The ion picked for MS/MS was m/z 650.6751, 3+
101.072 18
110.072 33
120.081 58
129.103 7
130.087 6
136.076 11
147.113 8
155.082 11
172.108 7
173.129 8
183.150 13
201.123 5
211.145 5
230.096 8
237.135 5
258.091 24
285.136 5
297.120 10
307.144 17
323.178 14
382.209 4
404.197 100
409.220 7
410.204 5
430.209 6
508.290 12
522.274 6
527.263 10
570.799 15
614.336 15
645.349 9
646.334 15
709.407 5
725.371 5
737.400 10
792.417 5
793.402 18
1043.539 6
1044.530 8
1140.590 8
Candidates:
* QANLVHFPPGFQPIPC(cam)K (90%)
Mods: carbamidomethylation on C16 | Chemical formula: C91H136N24O22S | Calculated mass: 1948.9982 Da | Bonds covered: 6 of 16 | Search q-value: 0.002 | Taxon: Homo sapiens | Residues whose order the peaks leave open: Q1-F7, P9-Q12, P13-I14
Annotation: 101.072 -> a1 | 110.072 -> imm. H | 120.081 -> imm. F | 129.103 -> y1-H2O | 130.087 -> y1-NH3 | 147.113 -> y1 | 155.082 -> int PG | 172.108 -> a2 | 183.150 -> int PI-CO | 211.145 -> int PI | 230.096 -> int PC(cam)-CO | 237.135 -> int VH | 258.091 -> int PC(cam) | 285.136 -> int HF | 297.120 -> b3-NH3 | 307.144 -> y2 | 323.178 -> b6-H2O(2+) | 404.197 -> y3 | 409.220 -> b4-H2O | 410.204 -> b4-NH3 | 430.209 -> int PGFQ | 508.290 -> b5-H2O | 522.274 -> y9(2+) | 527.263 -> int PPGFQ | 570.799 -> y10(2+) | 614.336 -> y5 | 645.349 -> b6-H2O | 646.334 -> b6-NH3 | 725.371 -> y6-NH3 | 792.417 -> b7-H2O | 793.402 -> b7-NH3 | 1043.539 -> y9 | 1044.530 -> b10-NH3 | 1140.590 -> y10

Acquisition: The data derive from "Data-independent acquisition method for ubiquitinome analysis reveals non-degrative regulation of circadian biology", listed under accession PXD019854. The sample analysed here came from Homo sapiens. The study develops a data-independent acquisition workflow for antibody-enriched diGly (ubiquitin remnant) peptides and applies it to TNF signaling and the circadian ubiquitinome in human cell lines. Peptides were generated by digestion with trypsin. Instrument: Q Exactive; fragmentation: HCD.